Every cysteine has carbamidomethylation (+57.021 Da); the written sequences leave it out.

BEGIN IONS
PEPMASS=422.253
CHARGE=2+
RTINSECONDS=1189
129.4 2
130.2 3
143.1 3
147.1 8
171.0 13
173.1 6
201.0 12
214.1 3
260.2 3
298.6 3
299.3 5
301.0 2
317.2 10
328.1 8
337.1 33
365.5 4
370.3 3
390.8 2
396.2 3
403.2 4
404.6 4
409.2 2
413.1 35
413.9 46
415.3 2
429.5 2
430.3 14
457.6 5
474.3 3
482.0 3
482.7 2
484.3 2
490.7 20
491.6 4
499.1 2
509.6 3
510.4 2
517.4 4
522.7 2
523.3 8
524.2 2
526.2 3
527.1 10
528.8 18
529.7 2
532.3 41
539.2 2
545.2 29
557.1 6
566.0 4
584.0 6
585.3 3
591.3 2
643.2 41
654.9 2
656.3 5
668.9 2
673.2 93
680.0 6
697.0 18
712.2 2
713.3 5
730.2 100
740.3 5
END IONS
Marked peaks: 730.2 = y7, 673.2 = y6, 413.1 = prec-18^2, 337.1 = y6^2, 545.2 = y5, 697.0 = b7, 430.3 = y4, 171.0 = b2, 317.2 = y3, 527.1 = b5, 147.1 = y1, 328.1 = y6-18^2, 584.0 = b6, 713.3 = y7-17, 656.3 = y6-17, 143.1 = a2, 260.2 = y2, 712.2 = y7-18
Proposed peptides:
#1 LGQDIGIK	99%
Modified residues: none | Theoretical neutral mass: 842.4862 Da | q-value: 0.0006 | Source protein: Aldehyde-alcohol dehydrogenase (C8U37_1337, A0A2T5I843) | Protein positions: 808-815 | Protein's organism: Trichococcus patagoniensis | Order taken from the database: none

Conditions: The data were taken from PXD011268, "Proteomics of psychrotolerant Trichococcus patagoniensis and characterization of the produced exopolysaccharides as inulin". The sample was obtained from Trichococcus patagoniensis. The sample: strain: DSM 18806T; material: cells; treatment: growth at 30 °C; extract: French press lysate, in-gel tryptic digest; fraction: gel slice d. Digestion protease: trypsin. Instrument used: LTQ Orbitrap. Fragmentation used: CID. Low-resolution MS/MS; allow 0.5 m/z on fragment masses.